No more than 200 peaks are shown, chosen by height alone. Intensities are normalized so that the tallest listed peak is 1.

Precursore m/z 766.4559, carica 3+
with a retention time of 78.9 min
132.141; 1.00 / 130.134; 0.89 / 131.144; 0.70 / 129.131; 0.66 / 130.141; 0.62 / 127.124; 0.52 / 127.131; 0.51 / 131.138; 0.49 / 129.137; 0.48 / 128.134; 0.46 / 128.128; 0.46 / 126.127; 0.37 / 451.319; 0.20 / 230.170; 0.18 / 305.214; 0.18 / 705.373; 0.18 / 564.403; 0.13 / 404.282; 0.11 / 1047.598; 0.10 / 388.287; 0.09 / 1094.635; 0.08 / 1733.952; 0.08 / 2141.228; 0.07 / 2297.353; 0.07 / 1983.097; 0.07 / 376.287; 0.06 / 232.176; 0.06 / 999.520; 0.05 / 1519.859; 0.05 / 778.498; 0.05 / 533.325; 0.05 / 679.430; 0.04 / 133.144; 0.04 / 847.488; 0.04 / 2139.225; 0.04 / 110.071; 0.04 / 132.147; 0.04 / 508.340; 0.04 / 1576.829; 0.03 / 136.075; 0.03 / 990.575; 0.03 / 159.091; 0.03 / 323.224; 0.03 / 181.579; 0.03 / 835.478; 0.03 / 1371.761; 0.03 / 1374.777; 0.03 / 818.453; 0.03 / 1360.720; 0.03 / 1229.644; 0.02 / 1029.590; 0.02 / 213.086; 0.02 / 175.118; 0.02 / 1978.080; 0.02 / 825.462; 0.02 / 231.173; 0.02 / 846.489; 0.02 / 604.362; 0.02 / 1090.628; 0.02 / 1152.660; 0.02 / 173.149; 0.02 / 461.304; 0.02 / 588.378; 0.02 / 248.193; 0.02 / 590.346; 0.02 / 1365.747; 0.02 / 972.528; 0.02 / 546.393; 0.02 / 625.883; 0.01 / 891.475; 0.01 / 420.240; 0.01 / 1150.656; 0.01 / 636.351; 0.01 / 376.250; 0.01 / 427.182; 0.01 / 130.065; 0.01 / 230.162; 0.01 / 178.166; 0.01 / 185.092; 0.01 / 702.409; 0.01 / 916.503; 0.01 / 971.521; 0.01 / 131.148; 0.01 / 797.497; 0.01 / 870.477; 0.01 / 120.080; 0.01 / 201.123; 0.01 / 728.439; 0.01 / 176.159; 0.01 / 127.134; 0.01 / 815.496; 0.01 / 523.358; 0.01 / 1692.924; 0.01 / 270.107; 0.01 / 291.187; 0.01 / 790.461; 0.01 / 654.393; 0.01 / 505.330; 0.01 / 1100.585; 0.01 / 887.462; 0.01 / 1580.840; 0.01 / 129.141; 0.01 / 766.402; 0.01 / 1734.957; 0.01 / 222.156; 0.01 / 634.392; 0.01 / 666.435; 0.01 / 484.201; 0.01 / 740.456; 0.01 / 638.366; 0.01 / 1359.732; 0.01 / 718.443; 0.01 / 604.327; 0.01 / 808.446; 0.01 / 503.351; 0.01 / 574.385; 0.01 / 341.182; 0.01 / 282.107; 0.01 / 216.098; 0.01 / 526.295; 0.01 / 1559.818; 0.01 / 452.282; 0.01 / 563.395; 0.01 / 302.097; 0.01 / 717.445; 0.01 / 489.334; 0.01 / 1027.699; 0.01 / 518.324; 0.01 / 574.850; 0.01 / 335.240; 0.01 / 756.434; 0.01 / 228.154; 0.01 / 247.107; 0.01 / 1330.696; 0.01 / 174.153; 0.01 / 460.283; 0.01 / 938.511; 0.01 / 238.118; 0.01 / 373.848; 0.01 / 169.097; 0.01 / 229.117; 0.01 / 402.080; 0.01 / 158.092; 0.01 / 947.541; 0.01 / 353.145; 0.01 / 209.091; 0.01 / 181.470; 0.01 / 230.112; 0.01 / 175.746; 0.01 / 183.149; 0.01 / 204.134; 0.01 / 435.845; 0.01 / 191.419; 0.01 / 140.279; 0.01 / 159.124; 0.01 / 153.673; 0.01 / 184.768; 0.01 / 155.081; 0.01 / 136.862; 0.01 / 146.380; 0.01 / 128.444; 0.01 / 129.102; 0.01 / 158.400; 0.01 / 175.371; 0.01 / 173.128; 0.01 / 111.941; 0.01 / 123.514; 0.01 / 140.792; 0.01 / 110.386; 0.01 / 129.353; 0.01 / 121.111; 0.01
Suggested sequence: [TMTpro]-VEGDLK[TMTpro]GPDVDIK[TMTpro] [99%]
Modifications: a TMTpro tag on the N-terminus, a TMTpro tag on K6 and a TMTpro tag on K13
Calculated monoisotopic mass: 2296.3460 Da
Error: -0.1 ppm
Explained intensity: 81%
Bonds covered: 11 of 12
Source protein: AHNAK nucleoprotein (Ahnak, E9Q616)
Peak annotations: 126.127 -> tag reporter, 127.124 -> tag reporter, 127.131 -> tag reporter, 127.134 -> tag reporter, 128.128 -> tag reporter, 128.134 -> tag reporter, 129.131 -> tag reporter, 129.137 -> tag reporter, 129.141 -> tag reporter, 130.134 -> tag reporter, 130.141 -> tag reporter, 131.138 -> tag reporter, 131.144 -> tag reporter, 131.148 -> tag reporter, 132.141 -> tag reporter, 132.147 -> tag reporter, 133.144 -> tag reporter, 270.107 -> int GPD, 302.097 -> int EGD, 305.214 -> tag ion, 376.287 -> a1, 404.282 -> b1, 427.182 -> int PDVD, 451.319 -> y1, 505.330 -> a2, 533.325 -> b2, 546.393 -> y2-H2O, 564.403 -> y2, 590.346 -> b3, 625.883 -> b6++, 654.393 -> b7++, 679.430 -> y3, 702.409 -> int K[TMTpro]GPD, 705.373 -> b4, 718.443 -> int GDLK[TMTpro], 740.456 -> y8++, 778.498 -> y4, 790.461 -> a5, 818.453 -> b5, 947.541 -> y12++, 990.575 -> y6, 1029.590 -> y7-H2O, 1047.598 -> y7, 1519.859 -> b9, 1733.952 -> b11, 1734.957 -> b11 isotope, 2297.353 -> parent

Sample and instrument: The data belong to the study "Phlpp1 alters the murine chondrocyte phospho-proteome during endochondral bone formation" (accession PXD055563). Sample species: Mus musculus. Conditions of this sample: material: chondrocytes; extract: total protein (unenriched); fraction: 12. The proteins were cleaved with trypsin. The measurements were made on Orbitrap Fusion Lumos.